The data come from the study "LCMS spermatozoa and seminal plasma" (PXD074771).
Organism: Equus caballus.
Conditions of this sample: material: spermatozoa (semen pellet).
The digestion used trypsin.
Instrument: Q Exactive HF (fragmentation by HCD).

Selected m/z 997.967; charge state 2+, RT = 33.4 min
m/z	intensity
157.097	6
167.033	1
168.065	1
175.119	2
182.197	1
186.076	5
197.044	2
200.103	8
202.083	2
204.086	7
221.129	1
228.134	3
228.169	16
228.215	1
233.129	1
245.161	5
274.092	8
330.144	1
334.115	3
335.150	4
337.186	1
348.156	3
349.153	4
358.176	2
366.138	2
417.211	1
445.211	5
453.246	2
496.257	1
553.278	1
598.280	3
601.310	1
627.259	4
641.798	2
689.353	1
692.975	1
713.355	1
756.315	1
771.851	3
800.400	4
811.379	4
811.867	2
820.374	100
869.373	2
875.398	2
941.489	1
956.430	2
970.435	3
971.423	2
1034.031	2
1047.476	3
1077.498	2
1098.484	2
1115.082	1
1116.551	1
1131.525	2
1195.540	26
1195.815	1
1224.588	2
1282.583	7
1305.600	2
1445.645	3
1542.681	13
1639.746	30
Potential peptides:
- GVAQPPYSPGATIEYEC(cam)R, probability 99%
Molecular formula: C87H131N23O29S
Intensity explained: 73%
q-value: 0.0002
Precursor neutral mass: 1993.919 Da
Residues the ladder does not order: G1-V2, G10-A11, I13-E14, Y15-E16
Labelled peaks: y14(2+) at 820.374, y14 at 1639.746, y10 at 1195.540, y13 at 1542.681, int. AQ at 200.103, y11 at 1282.583, b2 at 157.097, int. PPYS at 445.211, y2 at 335.150, y14-H2O(2+) at 811.379, b8 at 800.400, y4 at 627.259, y12 at 1445.645, y13(2+) at 771.851, int. PYS at 348.156, y10(2+) at 598.280, y7 at 970.435, b3 at 228.134, y1 at 175.119, int. PPY at 358.176, y15-H2O(2+) at 875.398, b5 at 453.246, y11(2+) at 641.798, y9 at 1098.484, y14-NH3(2+) at 811.867, y6 at 869.373, int. PYS-H2O at 330.144, b7 at 713.355